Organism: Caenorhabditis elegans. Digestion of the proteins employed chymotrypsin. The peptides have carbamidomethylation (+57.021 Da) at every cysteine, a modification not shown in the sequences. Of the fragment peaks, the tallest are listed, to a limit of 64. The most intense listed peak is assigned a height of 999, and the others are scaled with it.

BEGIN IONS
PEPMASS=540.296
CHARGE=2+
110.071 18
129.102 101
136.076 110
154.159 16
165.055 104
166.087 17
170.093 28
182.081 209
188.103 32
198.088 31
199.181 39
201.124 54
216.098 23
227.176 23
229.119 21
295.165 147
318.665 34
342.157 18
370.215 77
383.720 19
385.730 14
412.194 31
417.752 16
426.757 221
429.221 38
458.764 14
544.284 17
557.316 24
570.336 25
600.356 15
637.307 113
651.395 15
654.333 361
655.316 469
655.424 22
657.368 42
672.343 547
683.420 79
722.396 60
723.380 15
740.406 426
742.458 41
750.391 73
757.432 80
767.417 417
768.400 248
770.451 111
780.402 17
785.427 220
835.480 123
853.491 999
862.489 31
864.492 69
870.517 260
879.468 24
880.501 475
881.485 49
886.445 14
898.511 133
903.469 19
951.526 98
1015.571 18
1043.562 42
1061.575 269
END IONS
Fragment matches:
136.076  imm. Y
182.081  y(1)
188.103  a(2)
198.088  b(2)-H2O
199.181  int(IL-CO)
201.124  int(DI-CO)
216.098  b(2)
227.176  int(IL)
229.119  int(DI)
295.165  y(2)
412.194  b(4)-NH3
429.221  b(4)
557.316  b(5)
654.333  b(6)-H2O
655.316  b(6)-NH3
672.343  b(6)
757.432  a(7)
767.417  b(7)-H2O
768.400  b(7)-NH3
785.427  b(7)
864.492  y(7)
870.517  a(8)
880.501  b(8)-H2O
881.485  b(8)-NH3
898.511  b(8)
951.526  y(8)
Top hit: QSGRKDILY (prob. 99%)
Mods: none | Calculated mass: 1078.5771 Da | Explained intensity: 56% | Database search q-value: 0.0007 | Measured neutral mass: 1078.577 Da | Termini: one end was not made by the enzyme